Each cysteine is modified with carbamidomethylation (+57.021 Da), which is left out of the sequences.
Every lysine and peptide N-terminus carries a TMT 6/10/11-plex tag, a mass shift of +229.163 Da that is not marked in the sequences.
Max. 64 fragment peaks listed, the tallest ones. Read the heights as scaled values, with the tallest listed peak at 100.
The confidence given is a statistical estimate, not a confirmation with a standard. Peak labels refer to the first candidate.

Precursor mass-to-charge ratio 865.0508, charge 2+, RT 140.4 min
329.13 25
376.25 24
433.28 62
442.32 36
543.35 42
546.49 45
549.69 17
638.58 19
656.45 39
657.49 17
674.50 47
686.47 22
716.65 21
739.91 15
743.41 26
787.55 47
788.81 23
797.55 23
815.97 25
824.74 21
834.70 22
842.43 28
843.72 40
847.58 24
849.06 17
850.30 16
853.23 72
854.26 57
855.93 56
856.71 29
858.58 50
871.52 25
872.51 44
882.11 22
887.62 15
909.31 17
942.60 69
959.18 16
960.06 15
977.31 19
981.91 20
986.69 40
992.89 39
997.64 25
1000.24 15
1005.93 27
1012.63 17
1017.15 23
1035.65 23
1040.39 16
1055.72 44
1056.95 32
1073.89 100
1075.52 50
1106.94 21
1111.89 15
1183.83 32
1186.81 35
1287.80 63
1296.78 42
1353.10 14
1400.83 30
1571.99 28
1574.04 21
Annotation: 329.13 -> b1, 376.25 -> y1, 433.28 -> y2, 442.32 -> b2, 543.35 -> b3, 546.49 -> y3, 638.58 -> b4-18, 656.45 -> b4, 657.49 -> b4 13C, 674.50 -> y4, 743.41 -> b5, 787.55 -> y5, 855.93 -> precursor-18^2, 858.58 -> y6, 871.52 -> b6, 942.60 -> b7, 986.69 -> y7, 1055.72 -> b8, 1183.83 -> b9, 1186.81 -> y9, 1287.80 -> y10, 1296.78 -> b10, 1400.83 -> y11
Candidate peptides:
1. VLTLSQAIQLGK (confidence 99%)
Modifications: only the fixed ones | Elemental formula: C73[13C]8H143N17[15N]2O21 | Precursor error: -2.6 ppm | Backbone bonds with an ion: 11 of 11 | From protein: Microtubule-actin cross-linking factor 1, isoforms 1/2/3/4/5 (MACF1, Q9UPN3) | Organism: Homo sapiens | Stretches of unproven order: none

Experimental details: Origin (species): Homo sapiens. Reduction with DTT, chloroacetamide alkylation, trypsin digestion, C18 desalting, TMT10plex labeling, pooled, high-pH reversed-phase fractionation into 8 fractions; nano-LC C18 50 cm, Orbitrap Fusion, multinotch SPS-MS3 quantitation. Proteolysis was carried out with trypsin. The peptide ions were fragmented by CID; the mass spectrometer was Orbitrap Fusion. Low-resolution MS/MS; allow 0.5 m/z on fragment masses.